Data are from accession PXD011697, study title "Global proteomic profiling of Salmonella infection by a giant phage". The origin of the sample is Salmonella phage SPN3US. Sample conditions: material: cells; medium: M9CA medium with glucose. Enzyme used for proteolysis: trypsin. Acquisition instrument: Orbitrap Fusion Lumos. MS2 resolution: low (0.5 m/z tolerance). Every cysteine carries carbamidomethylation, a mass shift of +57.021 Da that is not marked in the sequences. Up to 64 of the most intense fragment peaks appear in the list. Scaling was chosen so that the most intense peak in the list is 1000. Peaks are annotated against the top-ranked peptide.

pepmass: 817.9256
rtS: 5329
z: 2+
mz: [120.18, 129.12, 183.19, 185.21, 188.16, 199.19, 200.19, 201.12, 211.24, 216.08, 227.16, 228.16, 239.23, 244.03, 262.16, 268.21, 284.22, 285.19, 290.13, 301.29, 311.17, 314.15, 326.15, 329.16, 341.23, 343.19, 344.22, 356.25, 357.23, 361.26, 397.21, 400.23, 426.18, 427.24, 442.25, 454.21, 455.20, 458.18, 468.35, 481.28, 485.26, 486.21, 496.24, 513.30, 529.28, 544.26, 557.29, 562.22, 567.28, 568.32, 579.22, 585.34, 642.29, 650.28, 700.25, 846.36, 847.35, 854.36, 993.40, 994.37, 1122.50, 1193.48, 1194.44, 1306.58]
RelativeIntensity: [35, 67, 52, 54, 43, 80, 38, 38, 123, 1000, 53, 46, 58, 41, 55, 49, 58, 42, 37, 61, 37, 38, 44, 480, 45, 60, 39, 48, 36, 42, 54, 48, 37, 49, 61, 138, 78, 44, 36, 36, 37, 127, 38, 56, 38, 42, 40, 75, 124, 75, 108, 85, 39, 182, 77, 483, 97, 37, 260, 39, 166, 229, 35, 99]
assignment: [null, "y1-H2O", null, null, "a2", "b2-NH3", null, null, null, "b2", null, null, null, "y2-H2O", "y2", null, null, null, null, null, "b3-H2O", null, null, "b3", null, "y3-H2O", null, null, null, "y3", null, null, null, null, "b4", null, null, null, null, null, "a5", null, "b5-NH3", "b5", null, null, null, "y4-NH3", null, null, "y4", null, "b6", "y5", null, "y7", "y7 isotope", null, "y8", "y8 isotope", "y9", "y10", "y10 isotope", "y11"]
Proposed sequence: TNILAEFPVAW(+31.99)VDK
Confidence in the match: 90%
Modified residues: dioxidation on W11
Theoretical neutral mass: 1633.8352 Da
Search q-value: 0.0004
Order taken from the database: T1-N2, P8-V9, D13-K14